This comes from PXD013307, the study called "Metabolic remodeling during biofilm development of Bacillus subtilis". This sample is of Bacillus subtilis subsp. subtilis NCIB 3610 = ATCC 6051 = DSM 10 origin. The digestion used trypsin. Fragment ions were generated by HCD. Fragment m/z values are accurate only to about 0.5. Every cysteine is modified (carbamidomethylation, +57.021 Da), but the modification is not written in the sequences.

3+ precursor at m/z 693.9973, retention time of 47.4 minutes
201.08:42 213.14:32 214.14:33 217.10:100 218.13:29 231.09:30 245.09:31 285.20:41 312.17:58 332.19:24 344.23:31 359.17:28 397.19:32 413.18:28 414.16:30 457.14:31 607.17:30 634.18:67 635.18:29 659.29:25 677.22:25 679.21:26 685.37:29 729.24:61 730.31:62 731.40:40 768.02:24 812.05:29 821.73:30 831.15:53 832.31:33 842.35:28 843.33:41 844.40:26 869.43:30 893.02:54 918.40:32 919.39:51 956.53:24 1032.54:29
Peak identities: 730.31 is y(6), 812.05 is y(14)^2, 918.40 is y(16)^2 +NV, 245.09 is b(2) +ML, 359.17 is b(3) +N, 217.10 is a(2)
Candidate peptides:
  MLNVSEDIDFVSDHM(+15.99)LAK [90%]
PTMs: oxidation on M15; Formula: C89H142N22O31S2; Matched intensity: 19%; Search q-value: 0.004; Source protein: Polyketide biosynthesis cytochrome P450 PksS (pksS, O31785); Position in protein: 77-94; Neutral mass: 2078.970 Da; Order taken from the database: M1-L2, S5-S12, D13-K18